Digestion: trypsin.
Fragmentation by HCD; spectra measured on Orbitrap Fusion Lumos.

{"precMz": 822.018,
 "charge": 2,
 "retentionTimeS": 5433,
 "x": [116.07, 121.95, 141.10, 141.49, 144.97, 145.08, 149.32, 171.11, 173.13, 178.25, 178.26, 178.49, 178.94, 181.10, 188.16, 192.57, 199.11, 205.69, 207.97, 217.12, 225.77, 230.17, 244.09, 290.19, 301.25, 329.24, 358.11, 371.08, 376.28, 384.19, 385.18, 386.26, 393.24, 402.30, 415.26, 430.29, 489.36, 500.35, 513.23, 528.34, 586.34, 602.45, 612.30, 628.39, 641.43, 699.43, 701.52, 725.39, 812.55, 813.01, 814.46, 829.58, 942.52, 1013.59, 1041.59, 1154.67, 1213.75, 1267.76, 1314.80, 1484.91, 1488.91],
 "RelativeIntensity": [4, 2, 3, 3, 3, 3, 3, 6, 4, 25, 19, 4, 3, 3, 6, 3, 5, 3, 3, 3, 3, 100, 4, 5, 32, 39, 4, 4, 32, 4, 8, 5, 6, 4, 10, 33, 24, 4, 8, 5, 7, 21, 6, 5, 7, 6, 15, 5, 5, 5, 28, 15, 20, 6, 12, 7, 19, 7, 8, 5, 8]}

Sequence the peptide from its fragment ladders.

In neutral form, the 2+ precursor at m/z 822.018 has a mass of 1642.021 Da.

y series (read from the C-terminus; start 19.018, water plus a proton):
y1 376.28: +357.26 = K(+229.16)
y2 489.36: +113.08 = L/I
y3 602.45: +113.09 = L/I
y4 701.52: +99.07 = V
y5 829.58: +128.06 = Q
y(n) 1213.75: +384.17 = a stretch that the mass alone does not identify
y(n) 1314.80: +101.05 = T
End of the y ladder to MH+: 328.23 = V with the terminal +229.16

The b-ion series, read from the N-terminus, with a start of 1.007 (one proton):
b1 329.24: +328.23 = V with the terminal +229.16
b2 430.29: +101.05 = T
b4 628.39: +198.10 = tentatively P + T, order unknown
b5 699.43: +71.04 = A
b6 814.46: +115.03 = D
b7 942.52: +128.06 = Q
b8 1041.59: +99.07 = V
b9 1154.67: +113.08 = L/I
b10 1267.76: +113.09 = L/I
Taking water and the last b ion from MH+ leaves 357.26 = K(+229.16)

Combined: (+229.16)-VT<198.10>ADQVLLK(+229.16). These steps give only the mass of each gap. I and L are not distinguished.

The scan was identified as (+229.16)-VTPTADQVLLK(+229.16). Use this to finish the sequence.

198.10 Da is PT, whose residues add up to 198.100.
Its calculated mass is 1642.007 Da, and the precursor gives 1642.021.

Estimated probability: 0.99
Assignments:
m/z 171.11: int. TP-CO
m/z 181.10: int. TP-H2O
m/z 199.11: int. TP
m/z 230.17: intact tag
m/z 244.09: int. DQ
m/z 301.25: a1
m/z 329.24: b1
m/z 376.28: y1
m/z 385.18: int. PTAD
m/z 402.30: a2
m/z 430.29: b2
m/z 489.36: y2
m/z 513.23: int. PTADQ
m/z 602.45: y3
m/z 612.30: int. PTADQV
m/z 628.39: b4
m/z 699.43: b5
m/z 701.52: y4
m/z 812.55: y5-NH3
m/z 813.01: p-H2O++
m/z 814.46: b6
m/z 829.58: y5
m/z 942.52: b7
m/z 1013.59: a8
m/z 1041.59: b8
m/z 1154.67: b9
m/z 1213.75: y9
m/z 1267.76: b10
m/z 1314.80: y10